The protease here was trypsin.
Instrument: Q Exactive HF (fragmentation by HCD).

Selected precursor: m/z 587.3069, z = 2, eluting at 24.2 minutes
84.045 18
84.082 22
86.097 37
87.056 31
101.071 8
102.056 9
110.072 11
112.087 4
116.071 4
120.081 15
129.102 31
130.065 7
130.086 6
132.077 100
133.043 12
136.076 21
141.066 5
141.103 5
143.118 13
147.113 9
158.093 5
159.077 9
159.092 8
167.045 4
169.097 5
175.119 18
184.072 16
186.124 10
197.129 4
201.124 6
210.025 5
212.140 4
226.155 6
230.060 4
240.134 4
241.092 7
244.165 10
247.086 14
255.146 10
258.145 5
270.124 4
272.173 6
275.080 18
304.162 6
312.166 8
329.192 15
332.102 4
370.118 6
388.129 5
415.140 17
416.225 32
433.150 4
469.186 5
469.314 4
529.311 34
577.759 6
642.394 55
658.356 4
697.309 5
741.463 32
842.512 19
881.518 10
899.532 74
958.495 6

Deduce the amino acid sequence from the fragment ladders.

Charge 2+ and m/z 587.3069 put the neutral mass of the precursor at 1172.599 Da.

y-ion series, C-terminus onward, starting at 19.018 (water plus a proton):
y1 175.119: +156.101 = R
y2 272.173: +97.054 = P
y3 329.192: +57.019 = G
y4 416.225: +87.033 = S
y5 529.311: +113.086 = L/I
y6 642.394: +113.083 = L/I
y7 741.463: +99.069 = V
y8 842.512: +101.049 = T
y9 899.532: +57.020 = G
Mass difference, last y ion to MH+: 274.07 = a mass that would fit C(+57.02) + N

b series from the N-terminal end, starting value H+ (1.007):
b2 275.080: +274.073 = a mass that would fit C(+57.02) + N
b3 332.102: +57.022 = G
b4 433.150: +101.048 = T

Partial sequence: [gap 274.073]GTVLLSGPR. Each L may be isoleucine.

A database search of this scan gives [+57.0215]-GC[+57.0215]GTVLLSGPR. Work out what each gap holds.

The gap of 274.073 is [+57.0215]-GC[+57.0215], calculated 274.074.
The whole peptide comes to 1172.597 Da, against 1172.599 measured.

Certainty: good
Fragment assignments: 86.10 L/I immonium | 87.06 a1 | 112.09 R-NH3 immonium | 133.04 C(cam) immonium | 141.07 int. GT-H2O | 158.09 y1-NH3 | 159.08 int. GT | 175.12 y1 | 201.12 int. TV | 240.13 int. GTV-H2O | 247.09 a2 | 255.15 y2-NH3 | 258.15 int. GTV | 272.17 y2 | 275.08 b2 | 312.17 y3-NH3 | 329.19 y3 | 332.10 b3 | 415.14 b4-H2O | 416.23 y4 | 433.15 b4 | 529.31 y5 | 642.39 y6 | 741.46 y7 | 842.51 y8 | 881.52 y9-H2O | 899.53 y9